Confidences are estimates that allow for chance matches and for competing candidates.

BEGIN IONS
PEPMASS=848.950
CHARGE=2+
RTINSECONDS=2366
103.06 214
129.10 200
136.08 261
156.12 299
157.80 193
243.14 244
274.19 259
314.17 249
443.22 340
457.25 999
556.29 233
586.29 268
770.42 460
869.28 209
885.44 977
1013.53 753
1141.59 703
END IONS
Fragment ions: y4 457.25, y5 +E 586.29, y7 +AL 770.42, y8 +D 885.44, y9 +K 1013.53, y10 +Q 1141.59, b3 +AEL 314.17, b5 +EI 556.29
Potential peptides:
- AELEIQKDALEPGQR, 99%
Formula: C72H121N21O26
Theoretical neutral mass: 1695.8792 Da
Share of listed intensity explained: 68%
Bond coverage: 7 of 14
Residues the ladder does not order: A1-L3, E4-I5, A9-L10, P12-R15

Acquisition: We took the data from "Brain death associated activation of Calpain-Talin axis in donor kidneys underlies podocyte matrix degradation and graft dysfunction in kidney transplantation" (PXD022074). The analysed material came from Homo sapiens. Digestion was done with trypsin. Data acquired on Q Exactive HF.